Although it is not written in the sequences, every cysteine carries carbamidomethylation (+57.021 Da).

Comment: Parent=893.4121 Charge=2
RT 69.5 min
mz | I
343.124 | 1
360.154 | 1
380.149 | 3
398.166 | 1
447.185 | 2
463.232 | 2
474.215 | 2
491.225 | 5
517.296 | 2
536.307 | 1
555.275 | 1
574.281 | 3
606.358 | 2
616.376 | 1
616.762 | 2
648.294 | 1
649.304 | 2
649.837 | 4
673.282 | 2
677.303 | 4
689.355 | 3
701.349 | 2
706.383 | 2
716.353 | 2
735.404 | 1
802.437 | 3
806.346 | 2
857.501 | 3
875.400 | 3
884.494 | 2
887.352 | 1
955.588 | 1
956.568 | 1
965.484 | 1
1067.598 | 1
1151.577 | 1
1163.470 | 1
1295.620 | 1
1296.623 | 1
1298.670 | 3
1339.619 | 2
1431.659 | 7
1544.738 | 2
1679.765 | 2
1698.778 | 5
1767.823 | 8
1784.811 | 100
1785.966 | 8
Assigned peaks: 606.358 -> y5 | 735.404 -> y6 +E | 965.484 -> y8 +TE | 1151.577 -> y10 +DA | 1339.619 -> y12 +ST | 1698.778 -> y15 +PFD | 447.185 -> b4
Candidate: SPFDSTDATEEIFQAK
Certainty: 90%
Matched intensity: 7%; Source protein: Collagen alpha-6(VI) chain isoform X2 (col6a4a, A0A6P6R1W8); Location: 2453-2468; Residues whose order the peaks leave open: P2-D4, S5-T6, D7-A8, T9-E10, I12-K16

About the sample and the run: Proteins were proteolysed with trypsin. MS used: timsTOF Pro.